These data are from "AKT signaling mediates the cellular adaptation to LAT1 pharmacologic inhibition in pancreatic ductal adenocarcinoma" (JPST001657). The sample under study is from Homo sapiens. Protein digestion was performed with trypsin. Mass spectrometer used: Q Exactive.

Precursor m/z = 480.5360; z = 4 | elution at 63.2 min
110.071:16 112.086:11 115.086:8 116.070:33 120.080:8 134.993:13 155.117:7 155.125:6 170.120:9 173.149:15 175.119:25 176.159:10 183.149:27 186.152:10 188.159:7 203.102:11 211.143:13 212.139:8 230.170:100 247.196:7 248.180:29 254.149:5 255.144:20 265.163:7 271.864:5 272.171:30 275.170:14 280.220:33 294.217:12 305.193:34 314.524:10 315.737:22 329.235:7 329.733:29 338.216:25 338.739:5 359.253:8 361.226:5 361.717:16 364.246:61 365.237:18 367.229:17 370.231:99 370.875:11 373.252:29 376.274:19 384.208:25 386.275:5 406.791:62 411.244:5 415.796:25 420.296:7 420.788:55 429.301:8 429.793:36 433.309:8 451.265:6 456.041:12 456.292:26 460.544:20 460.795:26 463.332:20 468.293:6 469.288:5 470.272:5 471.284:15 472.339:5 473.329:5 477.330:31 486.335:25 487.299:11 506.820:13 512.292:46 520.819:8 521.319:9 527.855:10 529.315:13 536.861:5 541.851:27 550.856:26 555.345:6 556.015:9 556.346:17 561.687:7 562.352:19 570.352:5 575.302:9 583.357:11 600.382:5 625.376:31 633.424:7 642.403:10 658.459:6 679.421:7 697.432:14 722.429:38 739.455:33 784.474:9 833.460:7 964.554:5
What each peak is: 112.086 immonium R-NH3, 175.119 y(1)+, 230.170 tag ion, 255.144 y(2)-NH3+, 265.163 y(4)++, 272.171 y(2)+, 294.217 b(1)++, 329.733 b(2)++, 361.226 y(6)-H2O++, 361.717 y(6)-NH3++, 364.246 b(3)-H3PO4++, 370.231 y(6)++, 411.244 y(3)-NH3+, 420.788 b(4)-H3PO4++, 456.041 parent-H3PO4++++, 456.292 parent-H3PO4++++ isotope, 468.293 int(PLTR), 477.330 b(5)-H3PO4++, 512.292 y(4)-NH3+, 529.315 y(4)+, 541.851 b(6)-H3PO4++, 625.376 y(5)-NH3+, 642.403 y(5)+, 658.459 b(2)+, 722.429 y(6)-NH3+, 739.455 y(6)+, 964.554 y(8)-NH3+
Leading candidate: [TMT6plex]-K[TMT6plex]AS[Phospho]ILEPLTRPR
ID confidence: 0.99
Modifications: a TMT 6/10/11-plex tag on the N-terminus, a TMT 6/10/11-plex tag on K1 and phosphorylation on S3; Elemental formula: C77[13C]8H150N21[15N]2O24P; Mass error: -1.1 ppm; Explained intensity: 43%; Bonds covered: 7 of 11; Protein: Protein ELFN1 (ELFN1, P0C7U0); Neutral mass: 1918.115 Da; Stretches of unproven order: S3-E6, T9-R10